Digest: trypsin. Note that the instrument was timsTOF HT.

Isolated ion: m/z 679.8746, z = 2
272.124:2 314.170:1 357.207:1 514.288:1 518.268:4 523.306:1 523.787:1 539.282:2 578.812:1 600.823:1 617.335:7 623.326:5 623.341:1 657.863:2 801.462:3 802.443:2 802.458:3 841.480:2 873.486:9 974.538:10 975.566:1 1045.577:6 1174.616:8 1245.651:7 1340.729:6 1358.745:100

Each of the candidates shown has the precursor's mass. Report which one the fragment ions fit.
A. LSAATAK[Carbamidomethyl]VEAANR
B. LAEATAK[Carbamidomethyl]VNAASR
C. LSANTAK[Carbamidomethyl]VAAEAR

B. Matched b and y ions by option: 2 for A, 11 for B and 3 for C.

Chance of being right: 90%
Fragment matches: precursor at 1358.745, y9 at 974.538, y8 at 873.486, y11 at 1174.616, y12 at 1245.651, y6 at 617.335, y10 at 1045.577, y12^2 at 623.326, y5 at 518.268, y7 at 802.458, b8 at 841.480, b6-H2O at 539.282, int AEA at 272.124, y11-H2O^2 at 578.812, b3 at 314.170, y10-H2O^2 at 514.288